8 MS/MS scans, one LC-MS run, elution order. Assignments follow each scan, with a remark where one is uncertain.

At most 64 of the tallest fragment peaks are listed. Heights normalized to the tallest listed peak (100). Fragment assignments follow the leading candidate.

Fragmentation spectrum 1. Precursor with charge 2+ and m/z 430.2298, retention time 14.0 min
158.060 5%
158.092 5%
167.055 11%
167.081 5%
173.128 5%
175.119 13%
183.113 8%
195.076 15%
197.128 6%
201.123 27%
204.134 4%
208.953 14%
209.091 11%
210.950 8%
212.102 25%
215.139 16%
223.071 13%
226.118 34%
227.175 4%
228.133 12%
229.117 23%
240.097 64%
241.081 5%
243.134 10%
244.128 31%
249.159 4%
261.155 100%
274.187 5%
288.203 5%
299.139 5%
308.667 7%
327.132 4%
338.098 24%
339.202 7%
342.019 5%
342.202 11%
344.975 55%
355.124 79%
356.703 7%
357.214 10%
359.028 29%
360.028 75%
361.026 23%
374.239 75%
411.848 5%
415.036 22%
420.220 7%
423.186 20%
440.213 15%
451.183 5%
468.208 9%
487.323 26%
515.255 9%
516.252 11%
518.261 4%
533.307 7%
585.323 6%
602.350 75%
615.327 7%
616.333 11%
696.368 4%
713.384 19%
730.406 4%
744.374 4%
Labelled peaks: {"201.123": "DL-CO internal", "227.175": "LL internal", "228.133": "LN internal", "229.117": "DL internal", "240.097": "b2-H2O", "241.081": "b2-NH3", "244.128": "y2-NH3", "261.155": "y2", "342.202": "DLL internal", "355.124": "b3-H2O", "356.703": "y6-H2O++", "357.214": "y3-NH3", "374.239": "y3", "468.208": "b4-H2O", "487.323": "y4", "585.323": "y5-NH3", "602.350": "y5", "713.384": "y6-NH3", "730.406": "y6"}
Top candidate: EQDLLNK, 95%
Elemental formula: C36H62N10O14 | Explained intensity: 50%

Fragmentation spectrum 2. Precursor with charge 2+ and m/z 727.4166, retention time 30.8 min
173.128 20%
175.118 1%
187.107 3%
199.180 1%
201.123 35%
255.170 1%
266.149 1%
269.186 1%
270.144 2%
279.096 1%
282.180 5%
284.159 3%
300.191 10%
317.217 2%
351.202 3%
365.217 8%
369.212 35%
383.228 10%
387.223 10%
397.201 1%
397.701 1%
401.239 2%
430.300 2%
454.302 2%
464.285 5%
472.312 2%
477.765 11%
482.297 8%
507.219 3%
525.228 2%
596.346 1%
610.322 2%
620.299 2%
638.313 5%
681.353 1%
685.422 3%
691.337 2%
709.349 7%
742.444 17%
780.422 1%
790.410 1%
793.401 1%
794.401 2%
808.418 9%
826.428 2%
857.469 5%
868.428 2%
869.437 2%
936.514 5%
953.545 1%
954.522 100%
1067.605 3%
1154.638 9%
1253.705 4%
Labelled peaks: -
Top candidate: not identified

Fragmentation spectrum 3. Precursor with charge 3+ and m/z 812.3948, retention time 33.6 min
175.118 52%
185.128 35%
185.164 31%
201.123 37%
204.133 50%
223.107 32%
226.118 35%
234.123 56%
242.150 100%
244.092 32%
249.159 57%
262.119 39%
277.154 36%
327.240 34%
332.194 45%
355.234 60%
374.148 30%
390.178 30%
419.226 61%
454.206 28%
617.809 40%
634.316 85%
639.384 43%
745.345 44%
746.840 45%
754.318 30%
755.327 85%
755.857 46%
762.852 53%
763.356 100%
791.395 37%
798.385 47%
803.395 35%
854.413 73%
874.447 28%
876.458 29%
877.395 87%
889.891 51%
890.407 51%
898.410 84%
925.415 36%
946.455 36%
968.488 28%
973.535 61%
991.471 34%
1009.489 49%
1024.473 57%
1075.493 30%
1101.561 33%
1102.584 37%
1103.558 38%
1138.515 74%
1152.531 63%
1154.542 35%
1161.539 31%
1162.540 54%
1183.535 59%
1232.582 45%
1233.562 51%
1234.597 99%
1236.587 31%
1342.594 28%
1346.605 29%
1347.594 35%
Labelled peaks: -
Top candidate: unassigned

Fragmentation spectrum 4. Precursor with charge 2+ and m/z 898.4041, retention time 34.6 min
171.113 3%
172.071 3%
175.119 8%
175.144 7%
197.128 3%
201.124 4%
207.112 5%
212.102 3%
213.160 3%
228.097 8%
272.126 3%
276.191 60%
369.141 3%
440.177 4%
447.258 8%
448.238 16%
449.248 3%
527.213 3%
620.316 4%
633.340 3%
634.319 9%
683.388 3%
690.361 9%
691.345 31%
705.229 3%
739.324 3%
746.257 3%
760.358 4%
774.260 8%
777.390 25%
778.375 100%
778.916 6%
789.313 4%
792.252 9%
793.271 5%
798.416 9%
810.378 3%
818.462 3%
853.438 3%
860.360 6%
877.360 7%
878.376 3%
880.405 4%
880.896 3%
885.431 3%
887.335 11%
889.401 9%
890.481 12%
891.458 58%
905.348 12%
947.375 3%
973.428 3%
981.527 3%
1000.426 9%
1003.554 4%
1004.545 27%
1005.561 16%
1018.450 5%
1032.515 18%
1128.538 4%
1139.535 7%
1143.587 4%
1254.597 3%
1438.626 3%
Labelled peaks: -
Top candidate: unidentified

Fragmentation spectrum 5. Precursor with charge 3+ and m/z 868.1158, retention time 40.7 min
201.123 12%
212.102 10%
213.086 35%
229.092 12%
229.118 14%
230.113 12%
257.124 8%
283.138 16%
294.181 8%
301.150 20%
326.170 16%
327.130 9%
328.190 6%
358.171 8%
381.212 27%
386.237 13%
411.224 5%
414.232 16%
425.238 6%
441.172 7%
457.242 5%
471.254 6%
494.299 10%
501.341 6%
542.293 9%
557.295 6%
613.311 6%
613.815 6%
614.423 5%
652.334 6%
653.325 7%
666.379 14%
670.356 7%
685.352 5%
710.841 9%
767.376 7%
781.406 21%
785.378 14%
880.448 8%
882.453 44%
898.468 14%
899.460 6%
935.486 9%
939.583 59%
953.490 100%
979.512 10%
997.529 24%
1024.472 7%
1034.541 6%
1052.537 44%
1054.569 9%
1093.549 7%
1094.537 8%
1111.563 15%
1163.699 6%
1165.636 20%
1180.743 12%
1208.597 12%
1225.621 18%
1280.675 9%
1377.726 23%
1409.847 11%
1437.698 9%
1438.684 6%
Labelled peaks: -
Top candidate: unassigned

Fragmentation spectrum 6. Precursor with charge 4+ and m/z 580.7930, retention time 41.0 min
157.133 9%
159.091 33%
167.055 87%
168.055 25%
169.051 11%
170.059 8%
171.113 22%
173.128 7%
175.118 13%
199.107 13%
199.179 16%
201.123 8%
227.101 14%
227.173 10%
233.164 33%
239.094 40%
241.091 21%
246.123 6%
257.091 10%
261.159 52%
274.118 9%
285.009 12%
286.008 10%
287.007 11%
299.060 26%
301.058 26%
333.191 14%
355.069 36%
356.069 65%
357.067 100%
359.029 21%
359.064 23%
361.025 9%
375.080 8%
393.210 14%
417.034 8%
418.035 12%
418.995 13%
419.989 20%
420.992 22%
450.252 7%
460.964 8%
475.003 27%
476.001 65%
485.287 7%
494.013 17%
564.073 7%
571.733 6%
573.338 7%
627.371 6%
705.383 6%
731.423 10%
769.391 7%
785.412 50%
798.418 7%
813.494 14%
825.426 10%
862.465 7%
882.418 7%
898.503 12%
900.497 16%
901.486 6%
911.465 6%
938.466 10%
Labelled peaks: -
Top candidate: unknown

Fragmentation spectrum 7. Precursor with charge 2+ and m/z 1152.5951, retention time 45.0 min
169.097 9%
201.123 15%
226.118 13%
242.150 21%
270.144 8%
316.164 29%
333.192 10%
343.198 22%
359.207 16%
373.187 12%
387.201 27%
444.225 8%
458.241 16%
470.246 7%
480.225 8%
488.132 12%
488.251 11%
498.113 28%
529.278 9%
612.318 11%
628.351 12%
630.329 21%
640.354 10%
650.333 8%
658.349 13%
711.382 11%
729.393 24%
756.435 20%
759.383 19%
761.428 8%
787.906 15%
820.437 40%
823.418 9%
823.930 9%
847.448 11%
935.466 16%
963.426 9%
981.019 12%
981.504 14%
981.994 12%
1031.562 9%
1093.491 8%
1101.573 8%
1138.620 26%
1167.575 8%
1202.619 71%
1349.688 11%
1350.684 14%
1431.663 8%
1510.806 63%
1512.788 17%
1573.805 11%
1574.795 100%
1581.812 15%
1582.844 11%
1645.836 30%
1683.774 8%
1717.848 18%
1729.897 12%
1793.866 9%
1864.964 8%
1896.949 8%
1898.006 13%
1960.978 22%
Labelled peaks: -
Top candidate: unassigned

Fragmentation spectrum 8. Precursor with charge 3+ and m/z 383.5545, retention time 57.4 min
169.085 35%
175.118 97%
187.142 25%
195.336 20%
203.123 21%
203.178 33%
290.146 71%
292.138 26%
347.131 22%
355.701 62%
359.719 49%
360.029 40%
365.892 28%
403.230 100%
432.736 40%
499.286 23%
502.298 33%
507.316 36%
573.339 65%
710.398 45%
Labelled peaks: -
Top candidate: not identified

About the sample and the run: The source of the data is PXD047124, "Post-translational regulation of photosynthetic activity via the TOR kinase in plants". Species of origin: Nicotiana benthamiana. Conditions of this sample: material: leaf; treatment: biotin labelling; time: 30 min; extract: streptavidin enrichment of biotinylated proteins. Digested with trypsin. MS/MS on Q Exactive, fragmentation by HCD.